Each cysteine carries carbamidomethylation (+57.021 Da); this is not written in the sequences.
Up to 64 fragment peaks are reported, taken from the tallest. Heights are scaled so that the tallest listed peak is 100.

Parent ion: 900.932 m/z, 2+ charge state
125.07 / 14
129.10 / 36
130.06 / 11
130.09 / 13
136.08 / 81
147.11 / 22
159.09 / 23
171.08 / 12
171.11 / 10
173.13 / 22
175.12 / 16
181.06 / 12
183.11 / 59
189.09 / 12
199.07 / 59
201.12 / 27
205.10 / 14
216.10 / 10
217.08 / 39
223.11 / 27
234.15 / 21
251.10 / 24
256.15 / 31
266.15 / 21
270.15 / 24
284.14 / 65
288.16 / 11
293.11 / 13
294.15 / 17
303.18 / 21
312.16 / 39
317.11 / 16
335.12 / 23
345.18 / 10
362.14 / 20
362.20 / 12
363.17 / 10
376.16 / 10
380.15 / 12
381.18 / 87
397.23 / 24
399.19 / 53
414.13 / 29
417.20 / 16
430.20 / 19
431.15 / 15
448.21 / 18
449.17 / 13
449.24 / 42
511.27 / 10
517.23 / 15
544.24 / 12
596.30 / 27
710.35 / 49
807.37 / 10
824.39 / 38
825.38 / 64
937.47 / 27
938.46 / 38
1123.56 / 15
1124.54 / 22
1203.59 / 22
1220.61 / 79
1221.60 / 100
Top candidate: ESLSYPWLNNFSQSK as its M+1 isotope
Chance of being right: 55%
Alternative assignments: ESLSYPWLN[Deamidated]NFSQSK 30%
A deamidated peptide is hard to tell from a heavier isotope of the unmodified one.
Neutral mass: 1799.849 Da (M+1 peak)
Fragment matches (best match):
y1: 147.11
y2: 234.15
y3: 362.20
y4: 449.24
y5: 596.30
y6: 710.35
y7: 824.39
y8: 937.47
y9: 1123.56
y10: 1220.61
b2: 217.08
b4: 417.20
y1-H2O: 129.10
y1-NH3: 130.09
y3-NH3: 345.18
y7-NH3: 807.37
y10-NH3: 1203.59
b2-H2O: 199.07
b3-H2O: 312.16
b4-H2O: 399.19
a2: 189.09
SL-CO internal: 173.13
SL-H2O internal: 183.11
SL internal: 201.12
SQ internal: 216.10
SY-CO internal: 223.11
SY internal: 251.10
PW-CO internal: 256.15
SLS-H2O internal: 270.15
PW internal: 284.14
SLS internal: 288.16
FSQ internal: 363.17
NNF internal: 376.16
PWL internal: 397.23
PWLN internal: 511.27
immonium Y: 136.08
immonium W: 159.09
y10 isotope: 1221.60

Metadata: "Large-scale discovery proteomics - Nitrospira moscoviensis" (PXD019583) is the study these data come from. The sample under study is from Nitrospira moscoviensis. Experimental condition: strain: M-1; genome: NZ_CP011801.1; material: cells; medium: NOB mineral salts medium with nitrite; setting: membrane bioreactor, steady state; extract: membrane protein fraction (DDM solubilised). The proteins had been digested by trypsin. The spectra were recorded on Q Exactive.